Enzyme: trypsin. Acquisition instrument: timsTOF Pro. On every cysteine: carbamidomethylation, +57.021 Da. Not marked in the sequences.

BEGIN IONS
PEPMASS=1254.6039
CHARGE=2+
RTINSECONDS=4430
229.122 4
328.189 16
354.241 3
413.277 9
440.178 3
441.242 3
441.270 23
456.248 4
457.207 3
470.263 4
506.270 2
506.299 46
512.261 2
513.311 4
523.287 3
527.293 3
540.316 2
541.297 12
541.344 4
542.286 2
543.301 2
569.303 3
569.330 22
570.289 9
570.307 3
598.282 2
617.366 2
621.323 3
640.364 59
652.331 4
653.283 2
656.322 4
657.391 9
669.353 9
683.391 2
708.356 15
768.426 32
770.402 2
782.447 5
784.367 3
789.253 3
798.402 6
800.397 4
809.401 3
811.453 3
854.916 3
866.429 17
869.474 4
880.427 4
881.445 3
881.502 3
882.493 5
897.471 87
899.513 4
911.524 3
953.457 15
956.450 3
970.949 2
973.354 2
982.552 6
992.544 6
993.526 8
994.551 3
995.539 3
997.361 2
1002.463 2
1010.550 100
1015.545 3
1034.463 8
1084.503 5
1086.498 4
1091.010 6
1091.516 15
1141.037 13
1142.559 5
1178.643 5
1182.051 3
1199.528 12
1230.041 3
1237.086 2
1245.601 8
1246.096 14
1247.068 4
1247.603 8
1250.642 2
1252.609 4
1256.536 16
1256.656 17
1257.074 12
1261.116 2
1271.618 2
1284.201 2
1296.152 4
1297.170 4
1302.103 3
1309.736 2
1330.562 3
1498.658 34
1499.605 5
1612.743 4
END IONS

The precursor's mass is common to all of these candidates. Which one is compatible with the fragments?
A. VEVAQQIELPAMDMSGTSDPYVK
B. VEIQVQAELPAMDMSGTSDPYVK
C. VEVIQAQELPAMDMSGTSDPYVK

C, peptide VEVIQAQELPAMDMSGTSDPYVK. For the b and y ions, the match counts are 18 for A, 17 for B and 21 for C.

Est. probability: 99%
Peak assignments:
b_9+: 1010.550
b_8+: 897.471
b_6+: 640.364
y_4+: 506.299
y_14+: 1498.658
b_7+: 768.426
b_4+: 441.270
b_5+: 569.330
y_8+: 866.429
b_3+: 328.189
y_6+: 708.356
y_9+: 953.457
precursor-NH3++: 1246.096
y_11+: 1199.528
a_4+: 413.277
b_9-NH3+: 993.526
y_19++: 1034.463
precursor-H2O++: 1245.601
a_9+: 982.552
y_20++: 1091.010
b_9-H2O+: 992.544
b_11+: 1178.643
y_10+: 1084.503
internal EVIQ: 470.263
a_8+: 869.474
b_8-NH3+: 880.427
b_2+: 229.122
internal QAQE: 457.207
y_7+: 809.401
y_12+: 1330.562
y_5+: 621.323